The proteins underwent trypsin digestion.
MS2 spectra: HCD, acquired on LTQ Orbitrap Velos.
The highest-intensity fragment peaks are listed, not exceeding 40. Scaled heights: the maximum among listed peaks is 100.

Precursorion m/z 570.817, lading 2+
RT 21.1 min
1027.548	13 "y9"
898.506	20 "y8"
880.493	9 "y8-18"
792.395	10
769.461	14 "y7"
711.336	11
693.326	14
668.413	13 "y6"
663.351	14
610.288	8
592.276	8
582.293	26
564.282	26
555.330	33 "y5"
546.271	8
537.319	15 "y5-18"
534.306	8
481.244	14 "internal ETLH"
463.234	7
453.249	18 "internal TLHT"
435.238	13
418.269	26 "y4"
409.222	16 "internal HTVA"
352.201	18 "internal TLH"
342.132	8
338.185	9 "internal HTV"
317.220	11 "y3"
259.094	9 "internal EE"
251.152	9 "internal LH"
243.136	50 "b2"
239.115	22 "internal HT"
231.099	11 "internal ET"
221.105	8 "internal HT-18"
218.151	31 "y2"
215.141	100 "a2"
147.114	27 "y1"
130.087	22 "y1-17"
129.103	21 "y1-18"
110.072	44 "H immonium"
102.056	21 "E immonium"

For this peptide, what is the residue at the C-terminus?
The residue is lysine (K).

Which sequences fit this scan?
LEETLHTVAK
Probability: 99%
Other contenders: n/a

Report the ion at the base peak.
The ion a2 accounts for m/z 215.141: the first 2 residues (LE), charge 1+, minus CO.

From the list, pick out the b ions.
b2.

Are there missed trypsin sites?
There are none.